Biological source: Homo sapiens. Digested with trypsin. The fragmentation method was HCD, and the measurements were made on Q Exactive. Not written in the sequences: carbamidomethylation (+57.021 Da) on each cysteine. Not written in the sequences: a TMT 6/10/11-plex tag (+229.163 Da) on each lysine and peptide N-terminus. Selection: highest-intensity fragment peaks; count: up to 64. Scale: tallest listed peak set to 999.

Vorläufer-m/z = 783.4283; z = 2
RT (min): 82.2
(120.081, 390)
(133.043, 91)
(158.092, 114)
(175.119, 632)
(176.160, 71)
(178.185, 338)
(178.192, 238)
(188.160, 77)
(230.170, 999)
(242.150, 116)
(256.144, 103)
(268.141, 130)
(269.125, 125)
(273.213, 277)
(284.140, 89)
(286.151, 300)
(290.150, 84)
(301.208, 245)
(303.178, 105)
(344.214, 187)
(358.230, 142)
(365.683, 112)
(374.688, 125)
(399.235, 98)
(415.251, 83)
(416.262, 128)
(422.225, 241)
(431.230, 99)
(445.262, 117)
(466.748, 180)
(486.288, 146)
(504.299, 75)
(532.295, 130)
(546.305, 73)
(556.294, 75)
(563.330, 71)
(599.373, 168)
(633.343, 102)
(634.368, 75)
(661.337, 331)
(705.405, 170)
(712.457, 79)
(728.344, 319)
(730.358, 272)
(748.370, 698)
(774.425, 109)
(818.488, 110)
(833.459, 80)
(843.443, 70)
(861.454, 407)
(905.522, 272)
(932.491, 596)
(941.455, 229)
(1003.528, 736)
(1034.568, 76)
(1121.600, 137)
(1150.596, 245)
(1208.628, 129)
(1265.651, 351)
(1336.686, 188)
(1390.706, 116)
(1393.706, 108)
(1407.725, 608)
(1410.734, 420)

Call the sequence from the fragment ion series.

Precursor m/z = 783.4283, charge = 2+, neutral mass = 1564.842 Da.

Reading the y ions from the C-terminus, with water plus a proton (19.018) as the start:
y1 175.119: +156.101 = R
y2 303.178: +128.059 = Q
y3 416.262: +113.084 = L/I
y4 563.330: +147.068 = F
y5 634.368: +71.038 = A
y6 705.405: +71.037 = A
y7 818.488: +113.083 = L/I
y8 905.522: +87.034 = S
y9 1034.568: +129.046 = E
y10 1121.600: +87.032 = S
y11 1208.628: +87.028 = S
y12 1265.651: +57.023 = G
Beyond the last y ion, up to the whole peptide (MH+): 300.20 = A with the terminal +229.16

b-ion series, N-terminus onward, starting at 1.007 (a proton):
b1 301.208: +300.201 = A with the terminal +229.16
b2 358.230: +57.022 = G
b3 445.262: +87.032 = S
b4 532.295: +87.033 = S
b5 661.337: +129.042 = E
b6 748.370: +87.033 = S
b7 861.454: +113.084 = L/I
b8 932.491: +71.037 = A
b9 1003.528: +71.037 = A
b10 1150.596: +147.068 = F
Final b -> MH+ less water: 397.24 = a stretch of undetermined residues

The peptide in the match is AGSSESIAAFIQR, at 1564.841 Da by calculation. Caveat: nothing in these steps tells L from I.

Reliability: 0.99
Assigned peaks:
- 120.08: imm F
- 158.09: y1-NH3
- 175.12: y1
- 230.17: whole tag
- 242.15: IQ internal
- 273.21: a1
- 286.15: y2-NH3
- 290.15: AAF internal
- 301.21: b1
- 303.18: y2
- 358.23: b2
- 399.24: y3-NH3
- 416.26: y3
- 445.26: b3
- 504.30: a4
- 532.30: b4
- 546.31: y4-NH3
- 563.33: y4
- 633.34: a5
- 634.37: y5
- 661.34: b5
- 705.41: y6
- 730.36: b6-H2O
- 748.37: b6
- 774.43: precursor-H2O++
- 818.49: y7
- 833.46: a7
- 843.44: b7-H2O
- 861.45: b7
- 905.52: y8
- 932.49: b8
- 1003.53: b9
- 1034.57: y9
- 1121.60: y10
- 1150.60: b10
- 1208.63: y11
- 1265.65: y12